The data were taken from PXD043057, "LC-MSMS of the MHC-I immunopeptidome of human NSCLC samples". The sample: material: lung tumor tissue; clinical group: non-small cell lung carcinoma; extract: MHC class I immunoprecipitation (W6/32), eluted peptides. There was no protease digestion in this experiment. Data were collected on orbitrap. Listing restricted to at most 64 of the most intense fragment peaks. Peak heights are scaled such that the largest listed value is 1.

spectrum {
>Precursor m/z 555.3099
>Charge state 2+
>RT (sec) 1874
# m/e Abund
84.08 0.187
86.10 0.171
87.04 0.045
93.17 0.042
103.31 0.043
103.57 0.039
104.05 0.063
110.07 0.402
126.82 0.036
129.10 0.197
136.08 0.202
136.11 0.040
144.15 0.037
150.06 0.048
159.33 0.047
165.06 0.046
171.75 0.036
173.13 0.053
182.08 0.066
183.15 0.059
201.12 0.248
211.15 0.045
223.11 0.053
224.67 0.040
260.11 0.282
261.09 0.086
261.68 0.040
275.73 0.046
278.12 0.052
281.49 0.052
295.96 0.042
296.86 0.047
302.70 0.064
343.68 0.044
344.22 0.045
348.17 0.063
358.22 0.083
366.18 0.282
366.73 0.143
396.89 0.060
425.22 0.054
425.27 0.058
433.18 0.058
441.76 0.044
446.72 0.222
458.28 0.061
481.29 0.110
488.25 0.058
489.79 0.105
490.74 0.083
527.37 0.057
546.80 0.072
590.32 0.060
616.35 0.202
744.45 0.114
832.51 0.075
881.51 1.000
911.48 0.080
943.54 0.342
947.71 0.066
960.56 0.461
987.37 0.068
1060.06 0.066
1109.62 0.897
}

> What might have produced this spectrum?
DLHKKPIQM
Probability correct: 0.99

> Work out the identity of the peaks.
150.06 -> y_1, 278.12 -> y_2, 488.25 -> y_4, 616.35 -> y_5, 744.45 -> y_6, 881.51 -> y_7, 366.18 -> b_3, 832.51 -> b_7, 960.56 -> b_8, 260.11 -> y_2-H2O, 261.09 -> y_2-NH3, 348.17 -> b_3-H2O, 943.54 -> b_8-NH3, 201.12 -> a_2, 546.80 -> parent-NH3++, 1109.62 -> parent, 183.15 -> internal PI-CO, 211.15 -> internal PI, 84.08 -> imm. K-NH3, 86.10 -> imm. L/I, 104.05 -> imm. M, 110.07 -> imm. H

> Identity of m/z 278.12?
Peak m/z 278.12 -> y_2: the last 2 residues (QM), charge 1+.

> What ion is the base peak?
It is y_7 at m/z 881.51: the last 7 residues (HKKPIQM), charge 1+.

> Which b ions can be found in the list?
b3, b7 and b8.